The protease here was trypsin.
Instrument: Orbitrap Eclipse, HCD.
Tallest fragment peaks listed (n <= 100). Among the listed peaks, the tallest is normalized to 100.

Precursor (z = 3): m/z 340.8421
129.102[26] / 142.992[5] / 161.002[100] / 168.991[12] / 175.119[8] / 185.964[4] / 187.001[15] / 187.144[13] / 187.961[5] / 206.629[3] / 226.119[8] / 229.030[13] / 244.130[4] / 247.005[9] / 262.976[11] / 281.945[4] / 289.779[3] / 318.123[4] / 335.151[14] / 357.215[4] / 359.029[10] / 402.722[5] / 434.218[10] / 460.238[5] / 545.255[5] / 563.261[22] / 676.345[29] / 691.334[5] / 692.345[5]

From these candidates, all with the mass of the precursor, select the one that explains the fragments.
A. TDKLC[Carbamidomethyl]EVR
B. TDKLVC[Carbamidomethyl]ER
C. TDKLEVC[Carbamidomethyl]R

The answer is C. Matching b and y ions: 5 for A, 5 for B and 7 for C.

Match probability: 99%
Explained peaks:
m/z 175.119: y1
m/z 335.151: y2
m/z 434.218: y3
m/z 563.261: y4
m/z 676.345: y5
m/z 226.119: y5^3+
m/z 402.722: y6^2+
m/z 460.238: y7^2+
m/z 318.123: y2-NH3
m/z 545.255: y4-H2O
m/z 357.215: DKL internal